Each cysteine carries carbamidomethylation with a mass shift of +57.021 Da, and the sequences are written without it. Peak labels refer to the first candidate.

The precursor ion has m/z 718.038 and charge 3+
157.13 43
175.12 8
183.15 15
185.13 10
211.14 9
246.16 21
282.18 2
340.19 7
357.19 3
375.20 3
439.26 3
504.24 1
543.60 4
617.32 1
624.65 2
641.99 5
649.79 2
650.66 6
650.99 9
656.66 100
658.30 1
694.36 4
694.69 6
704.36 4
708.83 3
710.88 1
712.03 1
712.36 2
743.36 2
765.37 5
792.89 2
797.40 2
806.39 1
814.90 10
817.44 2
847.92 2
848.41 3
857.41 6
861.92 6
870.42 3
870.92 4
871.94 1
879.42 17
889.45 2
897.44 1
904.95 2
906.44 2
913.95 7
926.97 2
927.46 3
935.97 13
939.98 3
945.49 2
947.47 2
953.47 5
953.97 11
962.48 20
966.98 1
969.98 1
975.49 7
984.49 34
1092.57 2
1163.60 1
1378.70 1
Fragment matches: -
Ranked matches: unassigned
Measured neutral mass: 2151.092 Da

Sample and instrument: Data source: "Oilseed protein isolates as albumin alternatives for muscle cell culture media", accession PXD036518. Conditions of this sample: organism: Brassica napus; material: rapeseed protein isolate; extract: alkaline extraction, acid precipitation, soluble at pH 7.2, ultrafiltration 3 kDa. Protease used: trypsin. Instrument: Orbitrap Exploris 480 (fragmentation by HCD).